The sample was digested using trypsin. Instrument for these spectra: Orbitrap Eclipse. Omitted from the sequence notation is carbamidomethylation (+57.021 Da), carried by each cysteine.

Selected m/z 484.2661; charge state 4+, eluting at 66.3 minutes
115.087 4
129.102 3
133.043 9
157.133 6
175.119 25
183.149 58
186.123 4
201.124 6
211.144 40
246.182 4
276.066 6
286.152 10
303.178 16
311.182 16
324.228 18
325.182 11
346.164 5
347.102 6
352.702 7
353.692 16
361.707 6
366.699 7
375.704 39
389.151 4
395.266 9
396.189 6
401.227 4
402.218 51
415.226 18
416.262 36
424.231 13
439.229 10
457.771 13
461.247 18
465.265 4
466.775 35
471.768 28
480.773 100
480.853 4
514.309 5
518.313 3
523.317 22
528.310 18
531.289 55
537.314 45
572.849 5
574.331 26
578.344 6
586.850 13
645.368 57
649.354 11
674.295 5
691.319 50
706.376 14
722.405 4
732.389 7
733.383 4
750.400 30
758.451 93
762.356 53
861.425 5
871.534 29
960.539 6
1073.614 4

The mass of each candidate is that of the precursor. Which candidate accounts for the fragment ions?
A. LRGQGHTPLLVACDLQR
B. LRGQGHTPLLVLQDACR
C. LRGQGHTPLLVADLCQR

A = LRGQGHTPLLVACDLQR.

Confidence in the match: 0.99
Matched peaks: 133.043 (C(cam) immonium); 175.119 (y1); 183.149 (PL-CO internal); 211.144 (PL internal); 276.066 (CD internal); 286.152 (y2-NH3); 303.178 (y2); 324.228 (PLL internal); 325.182 (b6 2+); 346.164 (y5 2+); 347.102 (ACD internal); 366.699 (b7-H2O 2+); 375.704 (b7 2+); 389.151 (CDL internal); 415.226 (b8-H2O 2+); 416.262 (y3); 424.231 (b8 2+); 471.768 (b9-H2O 2+); 480.773 (b9 2+); 528.310 (b10-H2O 2+); 531.289 (y4); 537.314 (b10 2+); 586.850 (b11 2+); 649.354 (b6); 674.295 (y5-NH3); 691.319 (y5); 722.405 (a7); 732.389 (b7-H2O); 750.400 (b7); 762.356 (y6); 861.425 (y7); 960.539 (b9); 1073.614 (b10)